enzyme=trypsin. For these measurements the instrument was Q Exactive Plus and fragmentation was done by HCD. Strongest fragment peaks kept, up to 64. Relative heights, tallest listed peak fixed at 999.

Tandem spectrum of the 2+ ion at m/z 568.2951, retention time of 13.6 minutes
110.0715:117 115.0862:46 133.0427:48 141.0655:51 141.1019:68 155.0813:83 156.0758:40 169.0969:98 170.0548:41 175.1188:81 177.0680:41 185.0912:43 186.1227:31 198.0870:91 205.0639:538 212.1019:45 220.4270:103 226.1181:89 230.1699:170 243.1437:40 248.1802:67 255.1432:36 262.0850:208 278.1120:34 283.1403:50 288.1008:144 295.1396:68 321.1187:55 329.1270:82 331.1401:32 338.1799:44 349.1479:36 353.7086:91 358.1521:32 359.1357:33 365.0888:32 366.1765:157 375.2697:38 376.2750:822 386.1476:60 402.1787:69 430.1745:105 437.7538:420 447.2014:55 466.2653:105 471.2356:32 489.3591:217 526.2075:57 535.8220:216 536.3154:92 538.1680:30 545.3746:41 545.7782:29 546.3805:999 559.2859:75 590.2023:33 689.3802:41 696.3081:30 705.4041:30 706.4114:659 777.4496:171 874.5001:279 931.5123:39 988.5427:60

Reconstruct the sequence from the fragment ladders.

The neutral mass calculated from the precursor m/z 568.2951 and charge 2+ is 1134.576 Da.

Series: y; read from: C-terminus; start: water plus a proton (19.018):
y1 376.2750: +357.2572 = K(+229.16)
y2 489.3591: +113.0841 = L/I
y3 546.3805: +57.0214 = G
y4 706.4114: +160.0309 = C(+57.02)
y5 777.4496: +71.0382 = A
y6 874.5001: +97.0505 = P
y 988.5427: +114.0426 = maybe N, or G + G
From the last y ion to the intact peptide (MH+): 147.04 = M(+15.99)

b series, read from the N-terminus, beginning at a proton (1.007):
b2 205.0639: +204.0566 = maybe G + M(+15.99); order not shown
b3 262.0850: +57.0211 = G
b4 359.1357: +97.0507 = P
b5 430.1745: +71.0388 = A
b6 590.2023: +160.0278 = C(+57.02)
Last b ion to MH+ minus water: 527.37 = a gap, left open

Between the cleavages of b 205.0639 and y 988.5427, by the precursor mass: 57.02 = G

Spectrum assigned to M(ox)GGPAC(cam)GIK(tmt) (calc. 1134.573 Da). Caveat: nothing in these steps tells L from I.

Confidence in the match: near certain
Assignments:
133.0427,immonium C(cam)
141.0655,b2-CH4SO
141.1019,internal PA-CO
155.0813,internal GP
169.0969,internal PA
177.0680,a2
198.0870,b3-CH4SO
205.0639,b2
212.1019,internal GGP
226.1181,internal GPA
230.1699,tag ion
262.0850,b3
283.1403,internal GGPA
295.1396,b4-CH4SO
329.1270,internal PAC(cam)
331.1401,a4
353.7086,y4 2+
359.1357,b4
366.1765,b5-CH4SO
376.2750,y1
386.1476,internal GPAC(cam)
402.1787,a5
430.1745,b5
437.7538,y6 2+
466.2653,y7 2+
489.3591,y2
526.2075,b6-CH4SO
546.3805,y3
559.2859,prec-H2O 2+
590.2023,b6
689.3802,y4-NH3
696.3081,b8-CH4SO
706.4114,y4
777.4496,y5
874.5001,y6
988.5427,y8